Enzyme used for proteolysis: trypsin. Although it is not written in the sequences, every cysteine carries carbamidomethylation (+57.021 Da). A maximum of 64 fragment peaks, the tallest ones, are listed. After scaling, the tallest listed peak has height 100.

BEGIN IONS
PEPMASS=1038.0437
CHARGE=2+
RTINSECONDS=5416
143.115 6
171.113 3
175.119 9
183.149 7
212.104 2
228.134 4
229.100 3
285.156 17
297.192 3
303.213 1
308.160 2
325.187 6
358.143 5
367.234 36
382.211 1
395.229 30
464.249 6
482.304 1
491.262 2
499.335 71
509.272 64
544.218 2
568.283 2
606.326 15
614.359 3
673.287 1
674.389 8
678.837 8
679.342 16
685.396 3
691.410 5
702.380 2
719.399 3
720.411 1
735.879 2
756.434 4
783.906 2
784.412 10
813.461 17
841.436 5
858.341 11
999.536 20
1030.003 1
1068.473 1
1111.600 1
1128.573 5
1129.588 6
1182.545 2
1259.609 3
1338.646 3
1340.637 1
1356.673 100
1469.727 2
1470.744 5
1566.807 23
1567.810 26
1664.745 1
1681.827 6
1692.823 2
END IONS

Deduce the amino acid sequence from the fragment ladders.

Neutral mass 2074.073 Da (precursor m/z 1038.0437, 2+).

y fragments, read from the C-terminus, starting with one water and one proton (19.018):
y1 175.119: +156.101 = R
y2 303.213: +128.094 = K
y4 499.335: +196.122 = a gap that may be P + V (this step gives no order)
y5 614.359: +115.024 = D
y6 685.396: +71.037 = A
y7 756.434: +71.038 = A
y8 813.461: +57.027 = G
y9 999.536: +186.075 = W
y10 1128.573: +129.037 = E
y11 1259.609: +131.036 = M
y12 1356.673: +97.064 = P
y14 1566.807: +210.134 = a gap that may be L/I + P (this step gives no order)
Subtract the last y ion from the whole peptide (MH+): 508.27 = a gap (residues unknown)

Start at 1.007 (a proton) and follow the b series from the N-terminus:
b? 395.229: +394.222 = a gap (residues unknown)
b? 509.272: +114.043 = N
b? 606.326: +97.054 = P
b? 719.399: +113.073 = L/I

What the steps support is [394.222 Da]NPLPMEWGAAD[196.122 Da]KR; they leave the rest open. L = Leu or Ile.

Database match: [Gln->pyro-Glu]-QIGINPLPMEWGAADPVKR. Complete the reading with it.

[Gln->pyro-Glu]-QIGI accounts for the 394.222 gap (calc. 394.222).
PV accounts for the 196.122 gap (calc. 196.121).
Whole peptide: calculated 2074.067 Da, measured 2074.073.

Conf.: 99%
Explained peaks: {"internal IG": 171.11, "y1+": 175.12, "internal NP": 212.10, "internal IN": 228.13, "internal PM": 229.10, "internal GIN": 285.16, "y2+": 303.21, "internal INP": 325.19, "internal PME": 358.14, "a4+": 367.23, "internal GINP": 382.21, "b4+": 395.23, "y4-NH3+": 482.30, "b5-H2O+": 491.26, "y4+": 499.34, "b5+": 509.27, "internal PMEW": 544.22, "b6+": 606.33, "y5+": 614.36, "y12++": 678.84, "y6+": 685.40, "a7+": 691.41, "b7-NH3+": 702.38, "b7+": 719.40, "y7+": 756.43, "y14++": 783.91, "y8+": 813.46, "y9+": 999.54, "y10+": 1128.57, "y11+": 1259.61, "y12-H2O+": 1338.65, "y12+": 1356.67, "y14+": 1566.81, "y14+ iso1": 1567.81}